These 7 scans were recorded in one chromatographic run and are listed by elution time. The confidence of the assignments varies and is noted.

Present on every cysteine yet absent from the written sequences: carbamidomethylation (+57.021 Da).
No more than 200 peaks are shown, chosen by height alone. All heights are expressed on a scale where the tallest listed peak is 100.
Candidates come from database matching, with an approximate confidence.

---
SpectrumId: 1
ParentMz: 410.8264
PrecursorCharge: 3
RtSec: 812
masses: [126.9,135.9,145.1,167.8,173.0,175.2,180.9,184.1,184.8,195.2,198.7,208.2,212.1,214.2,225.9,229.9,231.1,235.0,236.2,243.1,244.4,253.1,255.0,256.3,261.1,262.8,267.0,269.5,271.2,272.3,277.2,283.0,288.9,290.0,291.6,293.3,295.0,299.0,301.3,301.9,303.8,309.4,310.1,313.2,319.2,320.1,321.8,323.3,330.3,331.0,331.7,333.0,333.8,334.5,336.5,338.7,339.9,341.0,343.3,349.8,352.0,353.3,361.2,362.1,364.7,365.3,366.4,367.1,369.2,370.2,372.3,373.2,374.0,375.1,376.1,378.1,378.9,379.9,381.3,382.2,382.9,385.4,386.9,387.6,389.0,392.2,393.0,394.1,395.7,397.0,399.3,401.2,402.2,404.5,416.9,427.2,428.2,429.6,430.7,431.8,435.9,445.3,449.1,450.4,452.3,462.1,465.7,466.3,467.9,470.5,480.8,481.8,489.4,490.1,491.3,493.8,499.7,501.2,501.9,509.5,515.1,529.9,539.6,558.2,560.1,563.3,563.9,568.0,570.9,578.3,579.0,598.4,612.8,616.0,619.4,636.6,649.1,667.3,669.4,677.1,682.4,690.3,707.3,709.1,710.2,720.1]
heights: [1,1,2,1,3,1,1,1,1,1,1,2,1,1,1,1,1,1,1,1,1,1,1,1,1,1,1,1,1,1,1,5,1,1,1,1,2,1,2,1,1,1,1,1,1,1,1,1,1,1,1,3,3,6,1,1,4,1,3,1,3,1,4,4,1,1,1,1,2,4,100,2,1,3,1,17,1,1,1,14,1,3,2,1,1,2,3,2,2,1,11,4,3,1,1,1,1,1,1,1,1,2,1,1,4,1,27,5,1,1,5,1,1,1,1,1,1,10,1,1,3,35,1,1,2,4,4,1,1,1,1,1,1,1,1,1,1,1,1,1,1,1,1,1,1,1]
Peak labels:
m/z 343.3: y3 +PAR
m/z 382.2: y6++ +PRS[Phospho]
m/z 465.7: y7++ +S[Phospho]
m/z 501.2: y8++ +A
m/z 529.9: y9++ +G
m/z 173.0: b2 +DG
m/z 361.2: b7++
m/z 452.3: y8-H3PO4++
m/z 480.8: y9-H3PO4++
m/z 370.2: b5-H3PO4
m/z 395.7: b8-H3PO4++
m/z 378.1: prec-H3PO4+++
Likeliest peptide: DGGAS[Phospho]PRS[Phospho]PAR
Probability correct: 0.99

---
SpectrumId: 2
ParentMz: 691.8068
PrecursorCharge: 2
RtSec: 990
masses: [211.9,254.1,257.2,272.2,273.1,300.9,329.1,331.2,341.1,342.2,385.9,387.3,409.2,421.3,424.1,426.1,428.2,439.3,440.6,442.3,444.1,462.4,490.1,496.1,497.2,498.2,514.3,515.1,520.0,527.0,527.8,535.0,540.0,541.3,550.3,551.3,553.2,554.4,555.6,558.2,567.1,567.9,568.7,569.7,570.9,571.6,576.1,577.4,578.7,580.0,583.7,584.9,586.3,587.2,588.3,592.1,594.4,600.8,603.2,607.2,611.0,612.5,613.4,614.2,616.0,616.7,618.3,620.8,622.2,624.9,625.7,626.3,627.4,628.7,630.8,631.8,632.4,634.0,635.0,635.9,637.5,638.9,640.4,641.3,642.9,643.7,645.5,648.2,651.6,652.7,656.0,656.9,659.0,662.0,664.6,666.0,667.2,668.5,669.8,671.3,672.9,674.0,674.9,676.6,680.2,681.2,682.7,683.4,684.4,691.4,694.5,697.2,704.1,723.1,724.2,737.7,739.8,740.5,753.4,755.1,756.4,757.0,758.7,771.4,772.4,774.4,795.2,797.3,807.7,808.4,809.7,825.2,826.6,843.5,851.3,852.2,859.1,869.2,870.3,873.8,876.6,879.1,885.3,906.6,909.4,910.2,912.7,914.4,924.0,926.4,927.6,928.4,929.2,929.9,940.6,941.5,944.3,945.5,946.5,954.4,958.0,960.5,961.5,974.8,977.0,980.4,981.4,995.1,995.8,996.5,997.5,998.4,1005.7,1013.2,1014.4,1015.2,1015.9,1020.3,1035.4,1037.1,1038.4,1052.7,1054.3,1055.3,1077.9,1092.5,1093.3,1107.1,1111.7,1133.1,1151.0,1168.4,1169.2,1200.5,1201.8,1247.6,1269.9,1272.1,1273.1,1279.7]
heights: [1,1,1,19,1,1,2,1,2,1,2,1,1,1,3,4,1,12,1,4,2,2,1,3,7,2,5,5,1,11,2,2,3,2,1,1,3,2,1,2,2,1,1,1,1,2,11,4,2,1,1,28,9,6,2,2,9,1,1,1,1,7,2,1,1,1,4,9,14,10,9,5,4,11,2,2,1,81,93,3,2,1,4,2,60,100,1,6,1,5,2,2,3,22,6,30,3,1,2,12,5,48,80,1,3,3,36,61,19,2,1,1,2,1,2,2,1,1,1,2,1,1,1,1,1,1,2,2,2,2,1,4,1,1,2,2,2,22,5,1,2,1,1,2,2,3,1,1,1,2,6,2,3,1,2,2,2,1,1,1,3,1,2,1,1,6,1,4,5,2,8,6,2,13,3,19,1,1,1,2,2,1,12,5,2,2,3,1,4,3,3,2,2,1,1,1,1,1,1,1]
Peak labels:
m/z 272.2: y2 +PR
m/z 439.3: y3 +S[Phospho]
m/z 869.2: y8
m/z 997.5: y9 +Q
m/z 1054.3: y10 +G
m/z 584.9: y11++ +N
m/z 514.3: b5
m/z 341.1: y3-H3PO4
m/z 442.3: y4-H3PO4
m/z 586.3: y6-H3PO4
m/z 497.2: b5-NH3
m/z 926.4: b10-H2O
m/z 642.9: prec-H3PO4++
m/z 682.7: prec-H2O++
m/z 498.2: b5-NH3 M+1
m/z 870.3: y8 M+1
m/z 998.4: y9 M+1
m/z 1055.3: y10 M+1
Likeliest peptide: LTNGQGQGSTS[Phospho]PR
Probability correct: 0.99

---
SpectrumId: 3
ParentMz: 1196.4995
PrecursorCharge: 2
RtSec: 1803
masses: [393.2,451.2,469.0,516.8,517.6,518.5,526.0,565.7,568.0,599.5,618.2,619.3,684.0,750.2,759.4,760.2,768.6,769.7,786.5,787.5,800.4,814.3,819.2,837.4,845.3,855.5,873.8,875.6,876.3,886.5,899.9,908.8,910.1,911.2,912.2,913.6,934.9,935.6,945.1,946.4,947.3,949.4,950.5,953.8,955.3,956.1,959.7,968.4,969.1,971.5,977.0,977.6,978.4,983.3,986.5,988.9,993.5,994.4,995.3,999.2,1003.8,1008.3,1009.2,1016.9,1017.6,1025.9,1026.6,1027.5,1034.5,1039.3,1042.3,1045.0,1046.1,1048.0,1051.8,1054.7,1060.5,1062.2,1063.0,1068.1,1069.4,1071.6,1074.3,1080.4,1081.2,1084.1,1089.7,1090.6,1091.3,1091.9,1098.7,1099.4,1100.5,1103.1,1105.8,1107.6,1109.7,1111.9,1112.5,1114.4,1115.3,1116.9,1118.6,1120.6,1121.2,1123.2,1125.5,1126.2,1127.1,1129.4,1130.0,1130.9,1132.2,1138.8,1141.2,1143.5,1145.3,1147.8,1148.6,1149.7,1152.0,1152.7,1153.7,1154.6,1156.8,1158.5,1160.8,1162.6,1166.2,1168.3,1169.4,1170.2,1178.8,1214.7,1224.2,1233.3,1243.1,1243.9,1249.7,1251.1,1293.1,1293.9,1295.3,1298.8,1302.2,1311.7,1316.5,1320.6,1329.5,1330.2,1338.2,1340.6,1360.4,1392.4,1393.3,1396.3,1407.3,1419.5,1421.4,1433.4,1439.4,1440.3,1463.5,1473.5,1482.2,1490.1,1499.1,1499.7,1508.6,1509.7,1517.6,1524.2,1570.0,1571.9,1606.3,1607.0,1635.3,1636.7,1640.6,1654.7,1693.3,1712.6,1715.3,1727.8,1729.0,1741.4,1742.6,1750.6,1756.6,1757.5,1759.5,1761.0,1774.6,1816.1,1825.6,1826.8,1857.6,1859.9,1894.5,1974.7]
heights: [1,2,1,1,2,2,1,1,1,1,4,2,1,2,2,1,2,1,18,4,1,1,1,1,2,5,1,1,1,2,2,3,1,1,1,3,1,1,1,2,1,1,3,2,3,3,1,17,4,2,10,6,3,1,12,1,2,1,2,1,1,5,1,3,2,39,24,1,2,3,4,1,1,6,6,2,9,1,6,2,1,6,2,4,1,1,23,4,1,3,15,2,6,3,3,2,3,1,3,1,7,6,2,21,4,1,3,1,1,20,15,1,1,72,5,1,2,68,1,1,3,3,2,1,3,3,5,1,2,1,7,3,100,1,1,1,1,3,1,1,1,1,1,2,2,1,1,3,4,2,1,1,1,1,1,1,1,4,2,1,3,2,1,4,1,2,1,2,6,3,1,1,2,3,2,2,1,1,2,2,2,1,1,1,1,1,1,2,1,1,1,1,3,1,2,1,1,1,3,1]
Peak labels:
m/z 618.2: y5
m/z 786.5: y7 +PA
m/z 1054.7: y9 +TS[Phospho]
m/z 1329.5: y12 +STS
m/z 1025.9: y21++
m/z 1439.4: b16
m/z 1774.6: b19 +S[Phospho]PA
m/z 855.5: y8-H3PO4
m/z 1499.7: y14-H2O
m/z 968.4: y20-H2O++
m/z 977.0: y21-H3PO4++
m/z 1320.6: b15-H2O
m/z 1421.4: b16-H2O
m/z 1508.6: b17-H3PO4
m/z 1060.5: b23-H3PO4++ or y22-H3PO4++
m/z 1147.8: prec-H3PO4++
m/z 619.3: y5 M+1
m/z 787.5: y7 M+1
m/z 1440.3: b16 M+1
m/z 1509.7: b17-H3PO4 M+1
Likeliest peptide: SSS[Phospho]PGAGGGHSTSTSTS[Phospho]PATTLQR
Probability correct: 0.85
Alternative assignments: S[Phospho]SSPGAGGGHSTSTSTS[Phospho]PATTLQR (0.05)

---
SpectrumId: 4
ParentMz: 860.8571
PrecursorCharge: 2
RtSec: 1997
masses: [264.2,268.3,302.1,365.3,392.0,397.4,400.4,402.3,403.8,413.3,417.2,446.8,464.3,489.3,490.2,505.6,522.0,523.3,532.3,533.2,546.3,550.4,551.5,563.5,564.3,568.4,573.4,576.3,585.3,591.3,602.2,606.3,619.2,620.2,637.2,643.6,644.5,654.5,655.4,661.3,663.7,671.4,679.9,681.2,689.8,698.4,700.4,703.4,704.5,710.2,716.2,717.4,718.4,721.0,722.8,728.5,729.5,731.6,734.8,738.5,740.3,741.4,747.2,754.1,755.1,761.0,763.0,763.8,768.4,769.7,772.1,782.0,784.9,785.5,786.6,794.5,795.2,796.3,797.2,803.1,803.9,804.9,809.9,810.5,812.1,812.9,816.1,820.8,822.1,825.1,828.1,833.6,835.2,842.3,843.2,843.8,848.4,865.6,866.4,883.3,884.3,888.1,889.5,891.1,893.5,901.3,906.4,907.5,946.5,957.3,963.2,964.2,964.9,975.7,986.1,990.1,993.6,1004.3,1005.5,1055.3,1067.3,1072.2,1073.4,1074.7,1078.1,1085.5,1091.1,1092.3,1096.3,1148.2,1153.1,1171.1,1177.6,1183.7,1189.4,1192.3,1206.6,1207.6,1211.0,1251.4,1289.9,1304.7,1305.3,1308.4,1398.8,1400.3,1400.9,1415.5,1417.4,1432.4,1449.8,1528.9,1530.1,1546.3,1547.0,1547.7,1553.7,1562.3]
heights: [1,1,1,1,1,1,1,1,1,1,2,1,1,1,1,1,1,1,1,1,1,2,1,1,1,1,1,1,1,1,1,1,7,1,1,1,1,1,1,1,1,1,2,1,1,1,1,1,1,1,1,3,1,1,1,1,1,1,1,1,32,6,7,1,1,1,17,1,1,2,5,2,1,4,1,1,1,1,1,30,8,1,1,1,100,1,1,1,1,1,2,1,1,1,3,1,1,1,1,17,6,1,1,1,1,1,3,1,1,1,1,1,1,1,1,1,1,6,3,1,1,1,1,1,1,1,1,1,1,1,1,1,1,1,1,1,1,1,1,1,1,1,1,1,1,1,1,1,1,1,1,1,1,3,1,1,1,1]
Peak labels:
m/z 740.3: y6
m/z 1004.3: y8 +PS[Phospho]
m/z 747.2: y12++
m/z 550.4: b5
m/z 717.4: b6 +S[Phospho]
m/z 906.4: y8-H3PO4
m/z 619.2: b6-H3PO4
m/z 883.3: b8-H3PO4
m/z 812.1: prec-H3PO4++
m/z 551.5: b5 M+1
m/z 620.2: b6-H3PO4 M+1
m/z 718.4: b6 M+1
m/z 741.4: y6 M+1
m/z 884.3: b8-H3PO4 M+1
m/z 907.5: y8-H3PO4 M+1
m/z 1005.5: y8 M+1
Likeliest peptide: LNGQHS[Phospho]PS[Phospho]PPEIER
Probability correct: 0.99

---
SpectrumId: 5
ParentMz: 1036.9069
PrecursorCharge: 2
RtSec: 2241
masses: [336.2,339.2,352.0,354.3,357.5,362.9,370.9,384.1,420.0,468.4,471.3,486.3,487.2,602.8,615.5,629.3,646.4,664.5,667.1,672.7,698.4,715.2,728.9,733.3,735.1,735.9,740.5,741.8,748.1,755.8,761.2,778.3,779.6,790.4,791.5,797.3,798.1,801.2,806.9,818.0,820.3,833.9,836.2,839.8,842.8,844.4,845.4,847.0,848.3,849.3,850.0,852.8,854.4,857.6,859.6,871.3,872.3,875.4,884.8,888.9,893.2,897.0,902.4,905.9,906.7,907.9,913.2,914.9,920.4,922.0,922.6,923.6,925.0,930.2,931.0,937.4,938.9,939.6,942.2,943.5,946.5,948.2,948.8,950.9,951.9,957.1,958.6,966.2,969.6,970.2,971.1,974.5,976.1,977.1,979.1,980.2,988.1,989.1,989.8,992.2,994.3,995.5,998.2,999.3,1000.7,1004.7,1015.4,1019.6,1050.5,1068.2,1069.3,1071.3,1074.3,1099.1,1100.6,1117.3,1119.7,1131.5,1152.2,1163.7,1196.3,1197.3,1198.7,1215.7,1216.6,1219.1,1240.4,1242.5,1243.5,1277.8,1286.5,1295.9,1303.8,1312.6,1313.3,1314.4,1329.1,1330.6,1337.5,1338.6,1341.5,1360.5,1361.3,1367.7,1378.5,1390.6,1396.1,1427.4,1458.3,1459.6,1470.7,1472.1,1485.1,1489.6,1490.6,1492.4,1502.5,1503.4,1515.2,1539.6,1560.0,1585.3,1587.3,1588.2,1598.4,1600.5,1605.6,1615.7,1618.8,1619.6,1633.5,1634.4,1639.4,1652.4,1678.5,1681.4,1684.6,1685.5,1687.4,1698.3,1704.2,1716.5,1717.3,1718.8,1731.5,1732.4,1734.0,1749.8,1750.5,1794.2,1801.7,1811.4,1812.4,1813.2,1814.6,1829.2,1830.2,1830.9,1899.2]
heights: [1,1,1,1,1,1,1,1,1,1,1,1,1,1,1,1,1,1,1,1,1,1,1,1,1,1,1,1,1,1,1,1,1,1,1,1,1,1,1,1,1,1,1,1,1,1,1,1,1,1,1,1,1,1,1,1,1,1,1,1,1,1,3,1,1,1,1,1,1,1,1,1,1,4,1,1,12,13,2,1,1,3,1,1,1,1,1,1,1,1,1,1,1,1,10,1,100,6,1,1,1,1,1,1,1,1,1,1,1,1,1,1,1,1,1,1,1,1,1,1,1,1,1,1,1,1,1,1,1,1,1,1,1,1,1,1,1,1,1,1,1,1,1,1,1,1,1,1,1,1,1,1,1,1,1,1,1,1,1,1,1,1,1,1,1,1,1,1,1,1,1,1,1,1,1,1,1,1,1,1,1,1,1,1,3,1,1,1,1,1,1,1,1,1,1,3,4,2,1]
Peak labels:
m/z 902.4: y15-H3PO4++
m/z 1731.5: b15-H3PO4
m/z 988.1: prec-H3PO4++
m/z 1732.4: b15-H3PO4 M+1
Likeliest peptide: TASETRS[Phospho]EGS[Phospho]EYEEIPK
Probability correct: 0.70
Alternative assignments: TASET[Phospho]RSEGS[Phospho]EYEEIPK (0.10); TAS[Phospho]ETRSEGS[Phospho]EYEEIPK (0.10)

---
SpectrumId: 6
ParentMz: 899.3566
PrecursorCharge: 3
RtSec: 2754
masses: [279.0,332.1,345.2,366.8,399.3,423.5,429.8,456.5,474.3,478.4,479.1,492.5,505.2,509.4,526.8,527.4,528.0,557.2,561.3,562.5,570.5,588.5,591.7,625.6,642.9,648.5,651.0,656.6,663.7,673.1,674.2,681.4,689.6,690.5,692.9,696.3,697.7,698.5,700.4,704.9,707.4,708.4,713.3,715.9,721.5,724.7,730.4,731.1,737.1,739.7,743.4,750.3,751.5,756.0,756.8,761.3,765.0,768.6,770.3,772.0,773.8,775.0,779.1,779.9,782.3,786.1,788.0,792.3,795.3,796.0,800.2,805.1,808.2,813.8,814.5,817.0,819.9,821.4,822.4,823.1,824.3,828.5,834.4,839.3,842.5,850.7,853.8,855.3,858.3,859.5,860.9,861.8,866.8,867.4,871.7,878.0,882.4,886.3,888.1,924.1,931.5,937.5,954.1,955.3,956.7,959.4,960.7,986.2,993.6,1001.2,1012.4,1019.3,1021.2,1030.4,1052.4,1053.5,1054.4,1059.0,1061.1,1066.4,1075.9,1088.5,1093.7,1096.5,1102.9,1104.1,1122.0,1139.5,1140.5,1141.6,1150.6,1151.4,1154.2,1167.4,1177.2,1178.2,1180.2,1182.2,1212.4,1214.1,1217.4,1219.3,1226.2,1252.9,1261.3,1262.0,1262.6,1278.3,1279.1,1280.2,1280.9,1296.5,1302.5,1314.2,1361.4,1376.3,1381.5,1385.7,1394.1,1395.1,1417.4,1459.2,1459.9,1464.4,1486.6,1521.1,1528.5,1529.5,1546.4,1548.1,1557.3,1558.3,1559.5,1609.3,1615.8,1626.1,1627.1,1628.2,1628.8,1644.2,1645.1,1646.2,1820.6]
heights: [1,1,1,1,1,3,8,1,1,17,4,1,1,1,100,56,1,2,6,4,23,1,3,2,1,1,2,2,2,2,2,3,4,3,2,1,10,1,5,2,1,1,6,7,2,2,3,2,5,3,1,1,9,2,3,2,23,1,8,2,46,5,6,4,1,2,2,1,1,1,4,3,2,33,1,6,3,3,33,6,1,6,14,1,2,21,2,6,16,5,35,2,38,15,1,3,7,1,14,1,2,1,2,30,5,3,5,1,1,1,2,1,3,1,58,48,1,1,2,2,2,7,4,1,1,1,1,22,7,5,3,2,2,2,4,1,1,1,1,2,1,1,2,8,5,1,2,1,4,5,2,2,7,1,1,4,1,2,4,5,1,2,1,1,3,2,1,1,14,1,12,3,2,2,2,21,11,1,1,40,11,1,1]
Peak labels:
m/z 761.3: y7
m/z 858.3: y8 +P
m/z 955.3: y9 +P
m/z 478.4: y9++
m/z 1052.4: y10 +P
m/z 1139.5: y11 +S
m/z 570.5: y11++
m/z 1302.5: y12 +Y
m/z 737.1: b6
m/z 1279.1: b10
m/z 1394.1: b11 +D
m/z 697.7: b11++
m/z 1557.3: b12 +Y
m/z 779.1: b12++
m/z 1644.2: b13 +S
m/z 1459.2: b12-H3PO4
m/z 813.8: b13-H2O++
m/z 526.8: b9-H3PO4++ or y10++
m/z 765.0: y14-H2O++ or y14-NH3++
m/z 773.8: y14++ or b13-H3PO4++
m/z 822.4: b13++ or b14-H3PO4++
m/z 888.1: y16-H2O++ or y16-NH3++
m/z 1252.9: b22-NH3++ or b22-H2O++
m/z 1546.4: y14 or b13-H3PO4
m/z 866.8: prec-H3PO4+++
m/z 859.5: y8 M+1
m/z 1053.5: y10 M+1
m/z 1140.5: y11 M+1
m/z 1558.3: b12 M+1
m/z 1645.1: b13 M+1
Likeliest peptide: NRS[Phospho]PSDS[Phospho]DMEDYSPPPSLSEVAR
Probability correct: 0.60
Alternative assignments: NRS[Phospho]PS[Phospho]DSDMEDYSPPPSLSEVAR (0.25); NRSPS[Phospho]DS[Phospho]DMEDYSPPPSLSEVAR (0.10)

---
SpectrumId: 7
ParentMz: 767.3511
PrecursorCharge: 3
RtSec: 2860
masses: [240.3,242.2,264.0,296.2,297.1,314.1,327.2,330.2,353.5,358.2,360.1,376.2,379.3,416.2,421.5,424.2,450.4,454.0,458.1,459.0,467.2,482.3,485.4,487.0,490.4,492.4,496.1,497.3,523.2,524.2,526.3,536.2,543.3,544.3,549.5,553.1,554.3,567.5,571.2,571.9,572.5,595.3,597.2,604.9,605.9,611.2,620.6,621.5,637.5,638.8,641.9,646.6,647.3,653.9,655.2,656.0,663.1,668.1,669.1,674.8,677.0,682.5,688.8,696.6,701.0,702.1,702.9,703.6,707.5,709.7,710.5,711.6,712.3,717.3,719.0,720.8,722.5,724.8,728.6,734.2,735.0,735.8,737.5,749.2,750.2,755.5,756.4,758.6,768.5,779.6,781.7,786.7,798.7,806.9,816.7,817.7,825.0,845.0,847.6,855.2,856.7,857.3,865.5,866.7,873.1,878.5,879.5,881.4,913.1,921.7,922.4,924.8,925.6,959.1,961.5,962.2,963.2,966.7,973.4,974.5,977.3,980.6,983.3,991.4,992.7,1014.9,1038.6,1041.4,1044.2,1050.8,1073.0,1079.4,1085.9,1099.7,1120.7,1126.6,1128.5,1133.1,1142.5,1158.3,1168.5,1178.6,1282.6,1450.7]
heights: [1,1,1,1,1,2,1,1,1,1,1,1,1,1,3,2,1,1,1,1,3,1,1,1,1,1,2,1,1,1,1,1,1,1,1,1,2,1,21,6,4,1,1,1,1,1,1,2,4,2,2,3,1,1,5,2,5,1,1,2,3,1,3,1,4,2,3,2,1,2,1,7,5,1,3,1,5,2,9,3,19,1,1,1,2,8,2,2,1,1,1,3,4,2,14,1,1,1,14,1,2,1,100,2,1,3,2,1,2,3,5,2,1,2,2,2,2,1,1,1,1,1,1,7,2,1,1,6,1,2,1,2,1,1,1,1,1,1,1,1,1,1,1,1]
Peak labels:
m/z 655.2: y11++
m/z 865.5: y15++
m/z 571.2: b5
m/z 878.5: b8 +PPL
m/z 991.4: b9 +L
m/z 677.0: b12++ +S[Phospho]PP
m/z 663.1: y12-H3PO4++
m/z 702.9: y12-H2O++
m/z 816.7: y14++ or y15-H3PO4++
m/z 735.0: prec-H3PO4+++
Likeliest peptide: AEEQLPPLLS[Phospho]PPS[Phospho]PSTPHSR
Probability correct: 0.50
Alternative assignments: AEEQLPPLLS[Phospho]PPSPST[Phospho]PHSR (0.25); AEEQLPPLLS[Phospho]PPSPSTPHS[Phospho]R (0.10); AEEQLPPLLS[Phospho]PPSPS[Phospho]TPHSR (0.05)

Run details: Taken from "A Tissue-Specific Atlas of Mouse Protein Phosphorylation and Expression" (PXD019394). Material from Mus musculus was analysed. Conditions of this sample: run type: fraction series; material: testis; extract: phosphopeptides, SCX-IMAC enrichment; fraction: 5. Digested with trypsin. Instrument used: LTQ Orbitrap. Fragmentation used: CID. Low-resolution MS/MS; allow 0.5 m/z on fragment masses.